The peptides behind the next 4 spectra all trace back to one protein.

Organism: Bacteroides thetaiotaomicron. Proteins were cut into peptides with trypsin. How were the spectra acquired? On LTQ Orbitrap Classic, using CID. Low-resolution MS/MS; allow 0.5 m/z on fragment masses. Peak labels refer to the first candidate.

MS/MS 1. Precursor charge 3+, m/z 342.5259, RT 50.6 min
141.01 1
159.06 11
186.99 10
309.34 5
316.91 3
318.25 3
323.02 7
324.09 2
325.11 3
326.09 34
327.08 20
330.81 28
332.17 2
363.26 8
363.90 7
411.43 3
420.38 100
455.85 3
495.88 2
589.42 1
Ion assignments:
ion	m/z
y3	363.26
y5	589.42
y6(2+)	363.90
y7(2+)	420.38
y8(2+)	455.85
b2	186.99
y7-H2O(2+)	411.43
a2	159.06
Peptide candidates:
1) DALHLLTDK	99%

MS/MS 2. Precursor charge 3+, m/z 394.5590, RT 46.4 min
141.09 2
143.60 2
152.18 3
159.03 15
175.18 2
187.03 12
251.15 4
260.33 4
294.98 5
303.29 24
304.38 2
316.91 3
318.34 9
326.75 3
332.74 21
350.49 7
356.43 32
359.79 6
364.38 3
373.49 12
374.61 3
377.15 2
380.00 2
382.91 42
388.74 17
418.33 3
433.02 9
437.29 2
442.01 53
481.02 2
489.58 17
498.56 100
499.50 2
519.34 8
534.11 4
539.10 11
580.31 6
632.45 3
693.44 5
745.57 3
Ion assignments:
ion	m/z
y1	175.18
y2	303.29
y2(2+)	152.18
y3	418.33
y4	519.34
y4(2+)	260.33
y5	632.45
y5(2+)	316.91
y6	745.57
y6(2+)	373.49
y7(2+)	442.01
y8(2+)	498.56
y9(2+)	534.11
y9(3+)	356.43
b2	187.03
b4	437.29
b7(2+)	382.91
y7-H2O(2+)	433.02
y8-H2O(2+)	489.58
a2	159.03
parent-H2O(3+)	388.74
Peptide candidates:
1) DALHLLTDKR	99%

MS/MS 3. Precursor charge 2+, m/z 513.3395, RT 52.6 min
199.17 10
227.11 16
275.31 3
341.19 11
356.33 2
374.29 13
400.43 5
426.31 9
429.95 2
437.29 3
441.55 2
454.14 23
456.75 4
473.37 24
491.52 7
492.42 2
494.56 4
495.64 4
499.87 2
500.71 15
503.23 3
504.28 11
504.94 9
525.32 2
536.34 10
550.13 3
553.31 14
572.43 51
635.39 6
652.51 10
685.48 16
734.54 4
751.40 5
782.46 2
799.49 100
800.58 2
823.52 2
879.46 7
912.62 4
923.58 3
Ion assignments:
ion	m/z
y2	275.31
y3	374.29
y4	473.37
y5	572.43
y6	685.48
y7	799.49
y7(2+)	400.43
y8	912.62
y8(2+)	456.75
b2	227.11
b3	341.19
b4	454.14
b5	553.31
b6	652.51
b7	751.40
b8	879.46
y3-H2O	356.33
y7-NH3	782.46
b4-NH3	437.29
b5-NH3	536.34
b6-NH3	635.39
b7-NH3	734.54
a2	199.17
a4	426.31
a5	525.32
parent-H2O(2+)	504.28
y7+i	800.58
Peptide candidates:
1) ILNIVVVQK	99%

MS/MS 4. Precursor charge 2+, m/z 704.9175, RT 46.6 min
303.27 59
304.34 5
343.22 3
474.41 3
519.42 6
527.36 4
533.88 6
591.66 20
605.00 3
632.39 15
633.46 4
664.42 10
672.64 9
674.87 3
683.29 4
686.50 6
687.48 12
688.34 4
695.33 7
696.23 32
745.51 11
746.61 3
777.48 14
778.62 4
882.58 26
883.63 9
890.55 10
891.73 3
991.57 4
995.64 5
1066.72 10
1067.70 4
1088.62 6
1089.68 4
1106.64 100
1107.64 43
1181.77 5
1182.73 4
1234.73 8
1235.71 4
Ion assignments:
ion	m/z
y2	303.27
y4	519.42
y5	632.39
y6	745.51
y7	882.58
y8	995.64
y9	1066.72
y9(2+)	533.88
y10	1181.77
y10(2+)	591.66
b3	343.22
b5	527.36
b6	664.42
b7	777.48
b8	890.55
b9	991.57
b10	1106.64
b11	1234.73
b10-H2O	1088.62
parent-H2O(2+)	696.23
y5+i	633.46
y6+i	746.61
b7+i	778.62
y7+i	883.63
b8+i	891.73
y9+i	1067.70
b10+i	1107.64
y10+i	1182.73
b11+i	1235.71
Peptide candidates:
1) VKDALHLLTDKR	99%

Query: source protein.
AraC family transcriptional regulator (BatF92_31980, A0A0P0F2J8).

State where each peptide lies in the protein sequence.
ILNIVVVQK (46-54), VKDALHLLTDKR (98-109), DALHLLTDK (100-108), DALHLLTDKR (100-109).

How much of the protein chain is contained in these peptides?
Together they cover 21 out of 154 residues (14%).